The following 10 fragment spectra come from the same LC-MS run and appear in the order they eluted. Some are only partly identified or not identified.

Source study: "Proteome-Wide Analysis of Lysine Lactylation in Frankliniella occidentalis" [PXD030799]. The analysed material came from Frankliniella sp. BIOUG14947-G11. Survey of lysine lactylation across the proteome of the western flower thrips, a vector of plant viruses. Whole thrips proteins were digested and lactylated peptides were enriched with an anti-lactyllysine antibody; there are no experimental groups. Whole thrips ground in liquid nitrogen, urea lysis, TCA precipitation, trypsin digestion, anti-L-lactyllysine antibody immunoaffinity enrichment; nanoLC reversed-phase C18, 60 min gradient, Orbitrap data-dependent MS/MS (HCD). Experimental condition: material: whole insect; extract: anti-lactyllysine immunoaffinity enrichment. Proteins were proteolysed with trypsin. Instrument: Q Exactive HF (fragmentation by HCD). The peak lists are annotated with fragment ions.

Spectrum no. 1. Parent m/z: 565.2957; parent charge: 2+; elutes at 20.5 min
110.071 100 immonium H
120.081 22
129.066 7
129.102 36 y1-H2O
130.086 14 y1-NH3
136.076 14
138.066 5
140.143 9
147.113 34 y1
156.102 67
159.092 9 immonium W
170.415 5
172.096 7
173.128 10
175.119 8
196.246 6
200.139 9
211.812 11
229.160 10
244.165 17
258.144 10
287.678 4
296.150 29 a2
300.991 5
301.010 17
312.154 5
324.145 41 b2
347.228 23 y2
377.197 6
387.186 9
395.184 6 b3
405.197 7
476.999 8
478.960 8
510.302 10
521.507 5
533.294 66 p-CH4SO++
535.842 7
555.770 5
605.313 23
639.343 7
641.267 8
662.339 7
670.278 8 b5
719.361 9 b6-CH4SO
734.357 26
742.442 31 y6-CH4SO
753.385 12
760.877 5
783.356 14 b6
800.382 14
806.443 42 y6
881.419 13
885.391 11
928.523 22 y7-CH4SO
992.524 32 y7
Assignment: HWAQM[+15.9949]IK[+72.0211]K
Match probability: 0.90
Formula: C51H80N14O13S; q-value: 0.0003; Precursor neutral mass: 1128.577 Da

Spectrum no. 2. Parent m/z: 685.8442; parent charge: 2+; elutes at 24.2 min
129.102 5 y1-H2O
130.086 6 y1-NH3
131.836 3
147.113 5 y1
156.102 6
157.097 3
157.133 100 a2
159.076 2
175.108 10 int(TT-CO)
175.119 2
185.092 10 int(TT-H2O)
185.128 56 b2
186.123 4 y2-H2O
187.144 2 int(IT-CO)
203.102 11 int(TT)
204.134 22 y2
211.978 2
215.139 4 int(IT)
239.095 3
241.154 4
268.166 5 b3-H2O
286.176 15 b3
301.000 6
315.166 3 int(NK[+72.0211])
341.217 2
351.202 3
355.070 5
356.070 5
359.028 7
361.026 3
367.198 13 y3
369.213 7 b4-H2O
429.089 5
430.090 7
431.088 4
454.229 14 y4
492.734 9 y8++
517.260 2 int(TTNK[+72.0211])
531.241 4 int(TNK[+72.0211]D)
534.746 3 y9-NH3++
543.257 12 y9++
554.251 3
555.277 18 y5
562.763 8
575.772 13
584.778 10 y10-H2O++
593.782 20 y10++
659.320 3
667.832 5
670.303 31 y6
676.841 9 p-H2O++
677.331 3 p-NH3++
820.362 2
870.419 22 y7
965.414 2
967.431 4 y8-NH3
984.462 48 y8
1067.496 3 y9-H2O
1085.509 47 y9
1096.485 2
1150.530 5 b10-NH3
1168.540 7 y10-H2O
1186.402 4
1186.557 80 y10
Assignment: AITTNK[+72.0211]DTSYGK
Match probability: 0.90
Formula: C58H95N15O23; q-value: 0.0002; Source protein: 3-hydroxyisobutyryl-CoA hydrolase, mitochondrial (LOC113214197, A0A6J1TC67); Precursor neutral mass: 1369.674 Da

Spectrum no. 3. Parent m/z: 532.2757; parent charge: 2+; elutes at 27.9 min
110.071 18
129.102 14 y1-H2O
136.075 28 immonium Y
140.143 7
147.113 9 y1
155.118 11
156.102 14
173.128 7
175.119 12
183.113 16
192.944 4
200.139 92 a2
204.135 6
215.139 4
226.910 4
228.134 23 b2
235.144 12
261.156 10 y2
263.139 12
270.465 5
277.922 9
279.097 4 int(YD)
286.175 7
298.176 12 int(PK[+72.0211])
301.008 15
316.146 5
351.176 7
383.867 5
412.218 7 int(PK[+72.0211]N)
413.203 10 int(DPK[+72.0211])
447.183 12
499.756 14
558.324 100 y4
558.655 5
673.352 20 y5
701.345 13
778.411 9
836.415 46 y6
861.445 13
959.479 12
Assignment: NLYDPK[+72.0211]NK
Match probability: 0.90
Formula: C47H74N12O16; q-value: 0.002; Precursor neutral mass: 1062.537 Da

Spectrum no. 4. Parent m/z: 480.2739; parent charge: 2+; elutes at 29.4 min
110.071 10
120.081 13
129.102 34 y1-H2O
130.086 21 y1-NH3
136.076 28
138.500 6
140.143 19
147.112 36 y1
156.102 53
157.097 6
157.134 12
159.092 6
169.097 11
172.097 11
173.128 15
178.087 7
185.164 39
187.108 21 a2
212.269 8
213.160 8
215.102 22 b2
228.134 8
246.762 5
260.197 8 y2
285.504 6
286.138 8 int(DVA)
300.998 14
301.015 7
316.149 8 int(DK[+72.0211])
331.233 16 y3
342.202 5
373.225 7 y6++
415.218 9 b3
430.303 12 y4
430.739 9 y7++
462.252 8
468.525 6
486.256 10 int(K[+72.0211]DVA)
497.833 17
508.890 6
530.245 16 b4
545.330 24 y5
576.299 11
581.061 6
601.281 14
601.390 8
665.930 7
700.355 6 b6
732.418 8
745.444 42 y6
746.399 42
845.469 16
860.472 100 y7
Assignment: VDK[+72.0211]DVAIK
Match probability: 0.90
Formula: C42H74N10O15; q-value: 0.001; Precursor neutral mass: 958.533 Da; Specificity: one end was not made by the enzyme

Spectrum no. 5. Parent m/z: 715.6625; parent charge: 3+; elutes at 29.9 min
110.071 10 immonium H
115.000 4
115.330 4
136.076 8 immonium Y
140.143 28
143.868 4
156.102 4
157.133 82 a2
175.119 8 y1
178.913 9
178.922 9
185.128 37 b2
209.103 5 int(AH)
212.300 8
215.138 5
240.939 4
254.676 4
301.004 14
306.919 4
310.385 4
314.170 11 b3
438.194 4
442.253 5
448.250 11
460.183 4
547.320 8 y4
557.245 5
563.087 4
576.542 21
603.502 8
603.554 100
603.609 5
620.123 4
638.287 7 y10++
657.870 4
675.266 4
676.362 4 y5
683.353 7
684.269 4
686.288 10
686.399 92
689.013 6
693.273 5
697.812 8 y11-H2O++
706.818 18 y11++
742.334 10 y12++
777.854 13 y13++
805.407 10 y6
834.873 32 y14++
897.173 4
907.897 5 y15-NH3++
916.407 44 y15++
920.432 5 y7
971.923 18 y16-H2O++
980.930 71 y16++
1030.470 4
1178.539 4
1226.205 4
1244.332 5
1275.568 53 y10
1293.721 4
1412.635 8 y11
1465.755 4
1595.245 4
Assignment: ALEYNAAHPEEDEEATK[+72.0211]R
Match probability: 0.35
Precursor neutral mass: 2143.966 Da

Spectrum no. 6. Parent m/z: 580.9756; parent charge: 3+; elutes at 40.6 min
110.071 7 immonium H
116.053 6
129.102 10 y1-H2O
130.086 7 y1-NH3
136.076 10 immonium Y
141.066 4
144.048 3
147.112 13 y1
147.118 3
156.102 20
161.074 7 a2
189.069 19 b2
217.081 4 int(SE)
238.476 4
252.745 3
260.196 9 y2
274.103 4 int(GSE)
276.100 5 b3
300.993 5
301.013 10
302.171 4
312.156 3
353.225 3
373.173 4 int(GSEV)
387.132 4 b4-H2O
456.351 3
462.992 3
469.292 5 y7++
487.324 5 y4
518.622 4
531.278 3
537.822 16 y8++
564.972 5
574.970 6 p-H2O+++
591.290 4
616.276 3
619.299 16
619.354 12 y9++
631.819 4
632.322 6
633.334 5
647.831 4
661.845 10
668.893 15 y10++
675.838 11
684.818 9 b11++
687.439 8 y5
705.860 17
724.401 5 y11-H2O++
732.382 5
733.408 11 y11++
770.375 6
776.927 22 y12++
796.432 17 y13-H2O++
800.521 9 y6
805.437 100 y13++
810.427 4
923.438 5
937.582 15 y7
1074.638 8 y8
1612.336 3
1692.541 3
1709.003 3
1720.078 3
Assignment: MGSEVYHHLK[+72.0211]NIIK
Match probability: 0.90
Formula: C78H125N21O22S; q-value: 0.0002; Precursor neutral mass: 1739.905 Da

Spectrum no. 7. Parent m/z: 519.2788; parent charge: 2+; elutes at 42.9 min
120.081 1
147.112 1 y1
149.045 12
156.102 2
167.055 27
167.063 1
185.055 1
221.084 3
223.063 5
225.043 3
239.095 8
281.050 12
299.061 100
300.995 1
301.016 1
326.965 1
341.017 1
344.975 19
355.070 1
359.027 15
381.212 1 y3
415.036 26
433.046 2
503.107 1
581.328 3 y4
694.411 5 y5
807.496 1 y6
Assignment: DDILK[+72.0211]AYK
Match probability: 0.40
Precursor neutral mass: 1036.543 Da

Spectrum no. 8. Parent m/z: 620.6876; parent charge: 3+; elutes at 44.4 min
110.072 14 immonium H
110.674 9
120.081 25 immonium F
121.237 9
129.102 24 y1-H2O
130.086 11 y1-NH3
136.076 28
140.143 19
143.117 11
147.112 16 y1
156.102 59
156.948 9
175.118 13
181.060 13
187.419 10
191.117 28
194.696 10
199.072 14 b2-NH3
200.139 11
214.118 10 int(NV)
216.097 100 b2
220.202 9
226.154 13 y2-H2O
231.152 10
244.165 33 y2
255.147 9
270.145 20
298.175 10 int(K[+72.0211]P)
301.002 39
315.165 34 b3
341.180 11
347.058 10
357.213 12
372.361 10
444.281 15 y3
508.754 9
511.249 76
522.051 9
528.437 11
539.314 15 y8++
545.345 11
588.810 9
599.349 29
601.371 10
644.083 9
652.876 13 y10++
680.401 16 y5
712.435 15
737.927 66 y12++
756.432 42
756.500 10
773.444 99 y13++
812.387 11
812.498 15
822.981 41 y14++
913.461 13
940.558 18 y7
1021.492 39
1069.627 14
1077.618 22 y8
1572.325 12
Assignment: TNVAGLNLHFIHVK[+72.0211]PK
Match probability: 0.90
Formula: C86H138N24O22; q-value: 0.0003; Source protein: Epoxide hydrolase (LOC113206119, A0A6J1SGX5); Precursor neutral mass: 1859.041 Da

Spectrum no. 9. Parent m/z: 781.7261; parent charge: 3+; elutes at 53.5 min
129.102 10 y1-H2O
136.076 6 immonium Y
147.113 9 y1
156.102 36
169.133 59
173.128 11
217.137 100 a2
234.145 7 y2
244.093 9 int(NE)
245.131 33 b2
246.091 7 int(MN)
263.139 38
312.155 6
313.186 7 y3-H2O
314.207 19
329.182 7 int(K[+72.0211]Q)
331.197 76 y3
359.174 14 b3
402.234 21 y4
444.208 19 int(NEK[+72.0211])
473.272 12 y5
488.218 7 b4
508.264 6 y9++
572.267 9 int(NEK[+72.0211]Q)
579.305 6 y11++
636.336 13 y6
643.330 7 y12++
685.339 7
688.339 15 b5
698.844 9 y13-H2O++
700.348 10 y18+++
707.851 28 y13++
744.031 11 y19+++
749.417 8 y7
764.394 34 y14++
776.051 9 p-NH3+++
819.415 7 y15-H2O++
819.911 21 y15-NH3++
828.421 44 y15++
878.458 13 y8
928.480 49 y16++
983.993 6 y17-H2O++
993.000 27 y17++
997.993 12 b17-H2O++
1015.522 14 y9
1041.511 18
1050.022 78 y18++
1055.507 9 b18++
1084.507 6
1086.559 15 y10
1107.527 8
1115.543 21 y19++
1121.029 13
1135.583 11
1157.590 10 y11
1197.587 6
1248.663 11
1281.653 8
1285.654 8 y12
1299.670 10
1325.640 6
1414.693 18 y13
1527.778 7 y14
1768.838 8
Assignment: IMNEK[+72.0211]QIEQAAHELYAAPSK
Match probability: 0.90
Formula: C102H163N27O34S; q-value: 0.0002; Source protein: Vitellogenin-1 (LOC113202497, A0A6J1RUH2); Precursor neutral mass: 2342.156 Da

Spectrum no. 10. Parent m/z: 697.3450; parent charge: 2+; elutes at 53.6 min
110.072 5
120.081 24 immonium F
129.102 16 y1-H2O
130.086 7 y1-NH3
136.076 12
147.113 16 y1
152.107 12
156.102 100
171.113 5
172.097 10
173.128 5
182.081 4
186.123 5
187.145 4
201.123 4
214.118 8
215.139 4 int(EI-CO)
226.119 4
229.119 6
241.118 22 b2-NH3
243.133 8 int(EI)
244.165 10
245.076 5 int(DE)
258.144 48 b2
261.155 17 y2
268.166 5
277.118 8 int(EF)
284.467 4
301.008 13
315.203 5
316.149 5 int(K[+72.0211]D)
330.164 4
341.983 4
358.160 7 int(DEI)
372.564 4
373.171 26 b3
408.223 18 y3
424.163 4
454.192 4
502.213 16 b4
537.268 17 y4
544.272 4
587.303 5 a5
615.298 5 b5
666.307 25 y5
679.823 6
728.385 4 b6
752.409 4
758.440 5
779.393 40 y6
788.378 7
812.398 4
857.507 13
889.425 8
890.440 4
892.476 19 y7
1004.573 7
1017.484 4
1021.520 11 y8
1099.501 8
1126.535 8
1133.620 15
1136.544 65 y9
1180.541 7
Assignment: GK[+72.0211]DEILEEFNK
Match probability: 0.90
Formula: C61H96N14O23; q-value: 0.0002; Precursor neutral mass: 1392.675 Da